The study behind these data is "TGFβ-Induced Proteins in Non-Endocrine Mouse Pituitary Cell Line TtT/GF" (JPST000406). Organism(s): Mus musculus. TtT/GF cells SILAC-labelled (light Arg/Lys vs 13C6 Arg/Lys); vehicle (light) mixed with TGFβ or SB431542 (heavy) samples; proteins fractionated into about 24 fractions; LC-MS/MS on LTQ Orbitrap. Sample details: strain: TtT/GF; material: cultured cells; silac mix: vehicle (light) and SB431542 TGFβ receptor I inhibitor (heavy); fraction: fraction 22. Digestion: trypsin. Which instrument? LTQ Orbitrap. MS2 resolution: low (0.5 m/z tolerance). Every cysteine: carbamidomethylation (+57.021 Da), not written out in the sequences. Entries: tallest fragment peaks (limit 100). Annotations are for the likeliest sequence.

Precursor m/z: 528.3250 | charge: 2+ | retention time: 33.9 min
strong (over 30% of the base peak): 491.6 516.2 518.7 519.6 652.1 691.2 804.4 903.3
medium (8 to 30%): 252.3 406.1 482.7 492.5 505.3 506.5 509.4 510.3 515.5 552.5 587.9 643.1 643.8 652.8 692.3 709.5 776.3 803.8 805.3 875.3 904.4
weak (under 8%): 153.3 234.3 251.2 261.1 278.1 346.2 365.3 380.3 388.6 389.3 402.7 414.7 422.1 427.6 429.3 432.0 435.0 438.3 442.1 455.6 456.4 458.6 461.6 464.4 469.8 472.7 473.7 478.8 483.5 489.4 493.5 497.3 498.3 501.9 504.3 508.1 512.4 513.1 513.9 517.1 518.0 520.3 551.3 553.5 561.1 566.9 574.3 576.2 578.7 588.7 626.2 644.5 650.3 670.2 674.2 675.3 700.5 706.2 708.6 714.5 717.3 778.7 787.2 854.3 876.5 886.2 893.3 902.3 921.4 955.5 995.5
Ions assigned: 252.3 is y2, 365.3 is y3, 551.3 is y4, 650.3 is y5, 406.1 is b3, 505.3 is b4, 691.2 is b5, 804.4 is b6, 903.3 is b7, 776.3 is a6, 875.3 is y7-H2O or a7, 519.6 is precursor-H2O++, 692.3 is b5 isotope, 805.3 is b6 isotope, 904.4 is b7 isotope
Interpretation: R(+6)NEVWLVK(+6) (prob. 99%)
Modifications: a heavy SILAC label on R1 and a heavy SILAC label on K8
Precursor error: +2.7 ppm
Bond coverage: 5 of 7
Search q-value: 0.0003
Organism: Mus musculus
Observed mass: 1054.635 Da
Stretches of unproven order: R1-E3